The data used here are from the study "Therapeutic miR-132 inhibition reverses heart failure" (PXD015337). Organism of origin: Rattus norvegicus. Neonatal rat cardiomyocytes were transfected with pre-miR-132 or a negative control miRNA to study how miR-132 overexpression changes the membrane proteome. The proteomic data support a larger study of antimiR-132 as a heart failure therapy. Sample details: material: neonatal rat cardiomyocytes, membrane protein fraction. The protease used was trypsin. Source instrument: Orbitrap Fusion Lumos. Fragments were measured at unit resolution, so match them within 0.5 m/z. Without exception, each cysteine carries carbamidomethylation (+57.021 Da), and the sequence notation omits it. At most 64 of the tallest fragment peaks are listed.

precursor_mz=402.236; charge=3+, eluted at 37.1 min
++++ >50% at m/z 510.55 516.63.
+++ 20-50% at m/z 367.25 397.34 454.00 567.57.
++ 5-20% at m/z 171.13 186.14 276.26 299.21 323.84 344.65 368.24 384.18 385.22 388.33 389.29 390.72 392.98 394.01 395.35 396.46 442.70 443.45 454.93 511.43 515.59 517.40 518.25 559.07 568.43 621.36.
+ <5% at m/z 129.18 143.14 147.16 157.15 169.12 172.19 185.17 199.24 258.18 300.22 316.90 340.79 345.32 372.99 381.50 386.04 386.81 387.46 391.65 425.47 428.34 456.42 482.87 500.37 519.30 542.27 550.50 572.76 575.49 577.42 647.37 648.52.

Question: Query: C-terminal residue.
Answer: The residue is lysine (K).

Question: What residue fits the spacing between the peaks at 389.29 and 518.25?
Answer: Subtraction gives 128.96, which matches the residue mass of glutamate (E) (129.04).

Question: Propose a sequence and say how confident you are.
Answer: ANLIFKEIEK
Probability correct: 99%

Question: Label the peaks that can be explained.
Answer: 510.55 = y(8)++ | 454.00 = y(7)++ | 567.57 = y(9)++ | 397.34 = y(6)++ | 186.14 = b(2) | 395.35 = b(4)-NH3 | 518.25 = y(4) | 344.65 = b(6)++ | 299.21 = b(3) | 389.29 = y(3) | 276.26 = y(2) | 169.12 = b(2)-NH3 | 129.18 = y(1)-H2O | 519.30 = y(4) isotope | 147.16 = y(1) | 258.18 = y(2)-H2O

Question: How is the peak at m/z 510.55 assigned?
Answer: m/z: 510.55 | Ion: y(8)++ | Description: the last 8 residues (LIFKEIEK), charge 2+

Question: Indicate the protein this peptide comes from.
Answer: Sterol carrier protein 2 (Scp2, P11915), residues 433 to 442; the same sequence is also encoded elsewhere (other genes: 1).

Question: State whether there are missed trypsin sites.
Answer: Uncut after K6; total 1.